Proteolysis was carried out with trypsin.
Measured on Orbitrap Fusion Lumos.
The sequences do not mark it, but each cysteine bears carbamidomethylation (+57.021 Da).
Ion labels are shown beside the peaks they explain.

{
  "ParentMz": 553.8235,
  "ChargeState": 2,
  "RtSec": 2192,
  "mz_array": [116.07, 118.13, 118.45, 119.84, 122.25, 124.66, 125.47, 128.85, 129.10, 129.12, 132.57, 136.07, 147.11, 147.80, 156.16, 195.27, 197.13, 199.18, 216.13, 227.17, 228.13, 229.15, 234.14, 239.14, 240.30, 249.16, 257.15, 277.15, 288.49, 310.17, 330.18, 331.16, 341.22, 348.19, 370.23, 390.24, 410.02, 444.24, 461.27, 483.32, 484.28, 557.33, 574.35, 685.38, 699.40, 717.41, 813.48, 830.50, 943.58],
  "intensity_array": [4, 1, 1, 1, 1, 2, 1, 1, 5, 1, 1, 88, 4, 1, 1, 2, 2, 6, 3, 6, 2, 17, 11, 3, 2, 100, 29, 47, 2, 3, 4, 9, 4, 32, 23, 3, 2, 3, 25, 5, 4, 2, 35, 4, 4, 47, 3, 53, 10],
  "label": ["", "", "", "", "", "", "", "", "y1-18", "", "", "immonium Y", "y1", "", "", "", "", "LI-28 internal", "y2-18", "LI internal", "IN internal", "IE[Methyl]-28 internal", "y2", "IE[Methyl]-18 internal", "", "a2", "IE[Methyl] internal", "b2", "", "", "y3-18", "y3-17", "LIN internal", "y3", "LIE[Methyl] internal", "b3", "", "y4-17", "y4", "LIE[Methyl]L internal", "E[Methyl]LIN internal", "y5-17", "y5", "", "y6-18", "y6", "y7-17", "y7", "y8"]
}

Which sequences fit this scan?
1. YLIE[Methyl]LINSK | 0.90

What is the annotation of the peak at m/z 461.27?
The peak at m/z 461.27 comes from y4, that is, the last 4 residues (INSK), charge 1+.

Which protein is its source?
DNA-directed RNA polymerase subunit beta (rpoB, A5FIJ3), residues 391 to 399.